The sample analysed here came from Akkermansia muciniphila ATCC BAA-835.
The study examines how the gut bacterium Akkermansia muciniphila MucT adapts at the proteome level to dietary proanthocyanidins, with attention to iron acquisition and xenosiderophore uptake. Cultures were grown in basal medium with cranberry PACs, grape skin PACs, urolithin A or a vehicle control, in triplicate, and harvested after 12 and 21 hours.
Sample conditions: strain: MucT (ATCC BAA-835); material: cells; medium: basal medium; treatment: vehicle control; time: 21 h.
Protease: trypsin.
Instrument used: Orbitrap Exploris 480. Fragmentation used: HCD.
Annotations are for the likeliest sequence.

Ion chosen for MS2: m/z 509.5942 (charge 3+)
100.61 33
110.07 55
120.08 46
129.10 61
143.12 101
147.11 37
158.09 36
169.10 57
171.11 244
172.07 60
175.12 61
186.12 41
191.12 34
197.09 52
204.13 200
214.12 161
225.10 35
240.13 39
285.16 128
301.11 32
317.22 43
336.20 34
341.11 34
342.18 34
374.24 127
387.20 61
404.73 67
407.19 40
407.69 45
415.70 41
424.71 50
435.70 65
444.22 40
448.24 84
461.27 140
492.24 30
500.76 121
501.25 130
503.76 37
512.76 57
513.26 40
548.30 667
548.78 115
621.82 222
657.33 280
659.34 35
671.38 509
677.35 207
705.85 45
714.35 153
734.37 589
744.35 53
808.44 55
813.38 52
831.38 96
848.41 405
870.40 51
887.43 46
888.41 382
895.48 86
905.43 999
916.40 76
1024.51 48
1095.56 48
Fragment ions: 175.12 -> y1, 671.38 -> y6, 336.20 -> y6^2, 808.44 -> y7, 404.73 -> y7^2, 895.48 -> y8, 448.24 -> y8^2, 1024.51 -> y9, 512.76 -> y9^2, 1095.56 -> y10, 621.82 -> y11^2, 657.33 -> y12^2, 714.35 -> y13^2, 214.12 -> b2, 285.16 -> b3, 158.09 -> y1-17, 503.76 -> y9-18^2, 705.85 -> y13-17^2, 197.09 -> b2-17, 186.12 -> a2, 110.07 -> immonium H, 120.08 -> immonium F
Peptide: VNAFAESHPEAAKR
Confidence: 0.99
Calculated mass: 1525.7637 Da
Precursor error: -1.9 ppm
Neutral mass: 1525.761 Da
Stretches of unproven order: P9-K13
Likely also present: LGNGESSGLGK (2+, m/z 509.76): 147.11 -> y1, 171.11 -> b2, 204.13 -> y2, 317.22 -> y3, 342.18 -> b4, 374.24 -> y4, 461.27 -> y5, 677.35 -> y7, 734.37 -> y8, 848.41 -> y9, 905.43 -> y10